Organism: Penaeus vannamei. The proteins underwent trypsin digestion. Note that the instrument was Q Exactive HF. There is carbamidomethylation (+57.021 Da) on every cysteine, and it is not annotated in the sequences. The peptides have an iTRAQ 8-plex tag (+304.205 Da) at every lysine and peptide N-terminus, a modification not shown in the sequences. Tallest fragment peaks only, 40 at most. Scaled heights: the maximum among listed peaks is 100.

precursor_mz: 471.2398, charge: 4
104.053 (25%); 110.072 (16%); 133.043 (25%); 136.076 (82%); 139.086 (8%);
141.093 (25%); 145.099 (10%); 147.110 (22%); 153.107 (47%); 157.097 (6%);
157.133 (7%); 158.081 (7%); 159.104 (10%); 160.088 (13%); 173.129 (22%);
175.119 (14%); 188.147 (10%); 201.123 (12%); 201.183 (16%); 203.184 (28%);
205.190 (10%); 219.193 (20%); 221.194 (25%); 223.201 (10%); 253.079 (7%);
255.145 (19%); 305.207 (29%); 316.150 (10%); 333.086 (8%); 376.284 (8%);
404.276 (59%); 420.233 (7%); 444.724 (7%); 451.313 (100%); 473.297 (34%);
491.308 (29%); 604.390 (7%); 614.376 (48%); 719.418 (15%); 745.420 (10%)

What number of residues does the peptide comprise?
It has 11 residues.

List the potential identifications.
1. VSLDSNGCMYK, high, 90%

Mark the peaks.
m/z 451.31: y1
m/z 614.38: y2
m/z 745.42: y3
m/z 404.28: b1
m/z 491.31: b2
m/z 604.39: b3
m/z 719.42: b4
m/z 473.30: b2-H2O
m/z 376.28: a1
m/z 173.13: int. SL-CO
m/z 201.12: int. SL
m/z 316.15: int. SLD
m/z 104.05: immonium M
m/z 133.04: immonium C(cam)
m/z 136.08: immonium Y
m/z 305.21: cleaved tag